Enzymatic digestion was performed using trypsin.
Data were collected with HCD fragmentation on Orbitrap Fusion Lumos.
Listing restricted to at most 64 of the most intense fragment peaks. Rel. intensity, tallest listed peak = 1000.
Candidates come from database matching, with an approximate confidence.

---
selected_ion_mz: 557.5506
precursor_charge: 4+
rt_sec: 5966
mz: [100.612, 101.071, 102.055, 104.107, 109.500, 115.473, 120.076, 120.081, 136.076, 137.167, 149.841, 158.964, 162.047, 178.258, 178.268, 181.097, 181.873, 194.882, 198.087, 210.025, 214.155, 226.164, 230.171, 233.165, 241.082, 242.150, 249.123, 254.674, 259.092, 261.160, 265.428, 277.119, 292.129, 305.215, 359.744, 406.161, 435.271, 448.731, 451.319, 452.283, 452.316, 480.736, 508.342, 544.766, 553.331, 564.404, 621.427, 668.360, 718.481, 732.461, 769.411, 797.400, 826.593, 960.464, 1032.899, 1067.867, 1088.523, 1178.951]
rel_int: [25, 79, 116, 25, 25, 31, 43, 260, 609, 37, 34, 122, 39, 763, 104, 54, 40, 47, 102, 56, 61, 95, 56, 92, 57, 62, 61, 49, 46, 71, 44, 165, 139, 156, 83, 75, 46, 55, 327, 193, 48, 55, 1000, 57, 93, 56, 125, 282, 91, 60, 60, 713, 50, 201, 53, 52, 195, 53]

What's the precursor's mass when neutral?
2226.173 Da, from (m/z − 1.00728) × 4.

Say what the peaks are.
101.071 imm(Q), 102.055 imm(E), 120.081 imm(F), 136.076 imm(Y), 214.155 int(QL-CO), 226.164 y1++, 233.165 int(LF-CO), 241.082 int(EE-H2O), 242.150 int(QL), 249.123 int(FE-CO), 254.674 y2++, 259.092 int(EE), 261.160 int(LF), 277.119 int(FE), 292.129 int(YQ), 305.215 cleaved tag, 406.161 int(FEE), 451.319 y1, 452.283 b1, 508.342 y2, 553.331 b2, 621.427 y3, 668.360 b3, 732.461 y4-H2O, 769.411 a4, 797.400 b4, 960.464 b5, 1088.523 b6

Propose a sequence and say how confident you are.
[TMTpro]-FTDEYQLFEELGK[TMTpro] [very high, 99%]

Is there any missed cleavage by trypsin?
Missed sites: 0.

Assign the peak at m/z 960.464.
mz=960.464; ion=b5; description=the first 5 residues (FTDEY), charge 1+

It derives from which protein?
Calcium/calmodulin-dependent protein kinase type II subunit delta (Camk2d, Q6PHZ2), residues 10 to 22.

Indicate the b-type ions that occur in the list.
b1, b2, b3, b4, b5 and b6.